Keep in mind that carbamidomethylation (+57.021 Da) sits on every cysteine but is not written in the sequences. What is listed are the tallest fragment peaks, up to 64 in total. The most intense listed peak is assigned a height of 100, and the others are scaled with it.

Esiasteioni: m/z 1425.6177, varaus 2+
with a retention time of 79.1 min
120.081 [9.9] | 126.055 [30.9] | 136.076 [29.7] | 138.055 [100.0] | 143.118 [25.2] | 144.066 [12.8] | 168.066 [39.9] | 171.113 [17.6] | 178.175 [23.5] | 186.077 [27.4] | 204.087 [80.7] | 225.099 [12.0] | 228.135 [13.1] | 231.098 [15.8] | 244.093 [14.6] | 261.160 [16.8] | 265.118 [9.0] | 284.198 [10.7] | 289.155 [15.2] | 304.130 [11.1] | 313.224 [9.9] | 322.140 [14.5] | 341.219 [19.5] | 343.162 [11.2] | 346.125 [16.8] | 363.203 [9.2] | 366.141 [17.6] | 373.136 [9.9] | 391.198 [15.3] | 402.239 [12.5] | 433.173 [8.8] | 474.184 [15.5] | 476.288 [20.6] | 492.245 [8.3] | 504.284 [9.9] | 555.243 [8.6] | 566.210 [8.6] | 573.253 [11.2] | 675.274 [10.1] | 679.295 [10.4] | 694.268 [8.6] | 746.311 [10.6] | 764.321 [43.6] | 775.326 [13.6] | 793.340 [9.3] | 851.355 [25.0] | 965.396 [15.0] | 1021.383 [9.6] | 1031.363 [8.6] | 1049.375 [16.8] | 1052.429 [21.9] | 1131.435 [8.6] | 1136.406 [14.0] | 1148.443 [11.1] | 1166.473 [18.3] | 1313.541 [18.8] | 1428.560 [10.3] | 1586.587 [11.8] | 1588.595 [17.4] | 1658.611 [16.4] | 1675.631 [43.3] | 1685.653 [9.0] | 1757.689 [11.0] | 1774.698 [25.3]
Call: GILGYTEDQVVSCDFNSNSHSSTFDA
Confidence: 99%
Mods: only the fixed ones
Precursor error: +4.3 ppm
Matched intensity: 43%
Cleavages seen: 14 of 25
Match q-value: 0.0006
Order not fixed by the main ion series: G1-I2, T6-V10, H20-A26
Fragment matches:
mz,ion
120.081,F immonium
136.076,Y immonium
143.118,a2
171.113,b2
284.198,b3
304.130,int GYT-H2O
313.224,a4
322.140,int GYT
341.219,b4
343.162,int DQV
346.125,int TED
373.136,int EDQ
474.184,int TEDQ
476.288,a5
504.284,b5
746.311,y7-H2O
764.321,y7
851.355,y8
965.396,y9
1052.429,y10
1166.473,y11
1313.541,y12
1428.560,y13
1588.595,y14
1658.611,y15-NH3
1675.631,y15
1774.698,y16

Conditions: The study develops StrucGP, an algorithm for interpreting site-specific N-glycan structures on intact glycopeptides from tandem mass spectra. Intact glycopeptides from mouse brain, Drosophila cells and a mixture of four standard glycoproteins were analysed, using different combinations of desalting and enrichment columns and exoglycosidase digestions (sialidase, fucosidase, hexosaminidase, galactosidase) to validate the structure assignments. Proteins reduced (DTT), alkylated (iodoacetamide), trypsin digested twice, desalted on C18/HLB; intact glycopeptides enriched by Oasis MAX and/or ZIC-HILIC in different orders; some treated with exoglycosidases; LC-MS/MS on Orbitrap Fusion Lumos with stepped collision energy. Recorded for this sample: organism: Mus musculus; material: brain; treatment: sialidase. enzyme=trypsin. Tandem mass spectra were obtained on Orbitrap Fusion Lumos by means of HCD fragmentation.